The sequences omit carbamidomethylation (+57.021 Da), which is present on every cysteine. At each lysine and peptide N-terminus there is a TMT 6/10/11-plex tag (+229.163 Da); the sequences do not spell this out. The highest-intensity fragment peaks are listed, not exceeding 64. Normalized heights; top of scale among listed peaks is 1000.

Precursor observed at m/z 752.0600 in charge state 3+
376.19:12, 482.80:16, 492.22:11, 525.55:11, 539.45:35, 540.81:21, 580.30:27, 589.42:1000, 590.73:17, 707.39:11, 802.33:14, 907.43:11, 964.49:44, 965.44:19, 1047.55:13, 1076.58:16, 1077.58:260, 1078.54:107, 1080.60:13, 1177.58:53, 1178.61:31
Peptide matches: {"LQCFEGIPPPYDTMK": 0.90}
Formula: C97[13C]8H162N20[15N]2O28S2 | Error: +0.1 ppm | Intensity explained: 92% | Backbone bonds with an ion: 4 of 14 | From protein: 60S ribosomal protein L13a (PCAL00307_LOCUS20753, A0A7S4A6M8) | Protein's organism: Pelagomonas calceolata | Neutral mass: 2253.158 Da | Order not fixed by the main ion series: L1-E5, P9-K15
Identified fragments: b7^2 (539.45); y7^2 (540.81); y8-H2O^2 (580.30); y8^2 (589.42); b5 (907.43); b6 (964.49); b7 (1077.58); b7 iso1 (1078.54); y7 (1080.60); y8 (1177.58); y8 iso1 (1178.61)

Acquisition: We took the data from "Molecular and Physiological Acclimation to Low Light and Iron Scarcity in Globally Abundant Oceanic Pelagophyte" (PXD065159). Species: Pelagomonas calceolata. Sample details: strain: CCMP1756; material: cells; medium: Aquil synthetic seawater; mixed conditions: iron replete, deplete and resupply at high and low light, day and night, plus pooled reference; fraction: 3. The enzyme used for digestion was trypsin. Spectra were acquired by CID fragmentation; the instrument was LTQ Orbitrap Velos. Fragment masses are of low resolution, good to about 0.5 m/z.